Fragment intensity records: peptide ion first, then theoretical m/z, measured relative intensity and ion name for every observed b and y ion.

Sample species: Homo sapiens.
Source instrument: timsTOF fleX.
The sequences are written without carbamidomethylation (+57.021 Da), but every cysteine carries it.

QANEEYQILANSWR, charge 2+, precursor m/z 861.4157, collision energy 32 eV
562.27/43 y4;
572.23/51 b5;
633.31/52 y5;
746.39/34 y6;
859.48/74 y7;
863.35/100 b7;
976.44/42 b8;
987.54/29 y8;
1089.52/54 b9;
1150.60/25 y9;
1160.56/20 b10;
1279.64/18 y10;
1361.63/42 b12

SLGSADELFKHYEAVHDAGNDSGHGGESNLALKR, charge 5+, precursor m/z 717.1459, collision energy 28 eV
416.30/56 y3;
524.77/10 b10++;
591.32/70 y11++;
600.42/17 y5;
619.83/100 y12++;
801.49/40 y7;
806.40/71 y16++;
967.96/76 y19++;
987.56/91 y9

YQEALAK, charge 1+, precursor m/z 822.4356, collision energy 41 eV
292.13/68 b2;
421.17/14 b3;
492.21/83 b4;
531.31/85 y5;
605.29/100 b5;
676.33/82 b6

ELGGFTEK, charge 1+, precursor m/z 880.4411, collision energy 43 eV
377.20/65 y3;
504.25/100 b5;
524.27/48 y4;
581.29/56 y5;
605.29/79 b6;
638.31/22 y6;
734.34/70 b7;
751.40/31 y7

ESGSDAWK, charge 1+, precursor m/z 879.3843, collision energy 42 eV
404.23/83 y3;
519.26/23 y4;
606.29/100 y5;
733.28/65 b7;
750.34/36 y7

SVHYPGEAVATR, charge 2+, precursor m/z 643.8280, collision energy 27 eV
487.23/47 b4;
646.35/36 y6;
800.43/50 y8;
841.38/60 b8;
940.45/100 b9;
963.49/57 y9

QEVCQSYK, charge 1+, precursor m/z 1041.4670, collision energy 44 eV
397.21/36 y3;
525.27/83 y4;
645.27/79 b5;
685.30/100 y5;
732.30/56 b6;
784.37/36 y6;
895.36/65 b7;
913.41/80 y7

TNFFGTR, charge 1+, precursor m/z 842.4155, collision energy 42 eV
333.19/100 y3;
363.17/39 b3;
480.26/81 y4;
510.23/42 b4;
567.26/45 b5

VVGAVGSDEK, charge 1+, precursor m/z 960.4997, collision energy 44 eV
276.16/49 y2;
391.18/6 y3;
426.27/40 b5;
478.21/27 y4;
483.29/40 b6;
535.24/42 y5;
634.30/50 y6;
685.35/100 b8;
705.34/27 y7;
762.36/57 y8;
814.39/28 b9;
861.43/14 y9

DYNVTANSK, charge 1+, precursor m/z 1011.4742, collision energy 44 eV
279.10/100 b2;
348.19/74 y3;
393.14/32 b3;
419.22/49 y4;
492.21/69 b4;
520.27/58 y5;
593.26/52 b5;
619.34/62 y6;
664.29/30 b6;
733.38/76 y7;
778.34/27 b7;
865.37/47 b8;
896.45/48 y8

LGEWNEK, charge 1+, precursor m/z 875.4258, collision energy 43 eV
276.16/100 y2;
300.16/99 b3;
390.20/96 y3;
486.23/60 b4;
576.28/45 y4;
600.28/51 b5;
705.32/87 y5;
729.32/70 b6

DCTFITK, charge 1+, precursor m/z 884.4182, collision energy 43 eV
248.16/47 y2;
361.24/97 y3;
377.11/100 b3;
524.18/96 b4;
637.27/94 b5;
738.31/57 b6;
769.39/69 y6

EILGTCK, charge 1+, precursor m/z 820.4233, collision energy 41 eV
307.14/38 y2;
408.19/54 y3;
413.24/32 b4;
465.21/100 y4;
514.29/65 b5;
578.30/93 y5;
674.32/38 b6